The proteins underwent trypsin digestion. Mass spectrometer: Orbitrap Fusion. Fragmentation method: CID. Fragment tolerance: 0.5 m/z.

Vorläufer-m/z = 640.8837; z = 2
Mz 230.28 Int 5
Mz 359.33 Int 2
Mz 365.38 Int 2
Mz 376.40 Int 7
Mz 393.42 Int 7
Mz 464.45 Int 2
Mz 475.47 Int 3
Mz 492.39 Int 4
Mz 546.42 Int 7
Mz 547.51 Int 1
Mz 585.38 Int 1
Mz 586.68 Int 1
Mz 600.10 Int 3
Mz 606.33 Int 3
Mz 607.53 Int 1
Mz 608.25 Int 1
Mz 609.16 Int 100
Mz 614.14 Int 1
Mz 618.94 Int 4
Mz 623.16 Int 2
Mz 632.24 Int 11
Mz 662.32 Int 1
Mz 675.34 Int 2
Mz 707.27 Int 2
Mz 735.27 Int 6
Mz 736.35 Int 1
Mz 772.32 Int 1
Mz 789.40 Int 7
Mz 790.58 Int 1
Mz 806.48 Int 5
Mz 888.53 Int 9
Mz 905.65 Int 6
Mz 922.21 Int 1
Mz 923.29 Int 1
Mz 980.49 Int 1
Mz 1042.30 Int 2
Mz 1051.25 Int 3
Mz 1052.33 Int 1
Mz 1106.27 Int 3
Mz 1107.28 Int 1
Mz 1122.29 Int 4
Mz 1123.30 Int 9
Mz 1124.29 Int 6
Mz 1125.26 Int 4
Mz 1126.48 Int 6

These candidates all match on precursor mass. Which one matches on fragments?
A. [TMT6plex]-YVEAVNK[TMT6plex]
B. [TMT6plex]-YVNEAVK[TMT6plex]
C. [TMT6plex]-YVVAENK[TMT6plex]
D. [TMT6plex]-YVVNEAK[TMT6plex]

(B)
Count the b and y ions that match: 6 for A, 12 for B, 8 for C and 6 for D.

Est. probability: 99%
Explained peaks:
mz,ion
376.40,y1
475.47,y2
546.42,y3
675.34,y4
393.42,b1
492.39,b2
606.33,b3
735.27,b4
806.48,b5
905.65,b6
365.38,a1
888.53,y6 or b6-NH3
632.24,prec-H2O^2+
547.51,y3 13C
607.53,b3 13C
736.35,b4 13C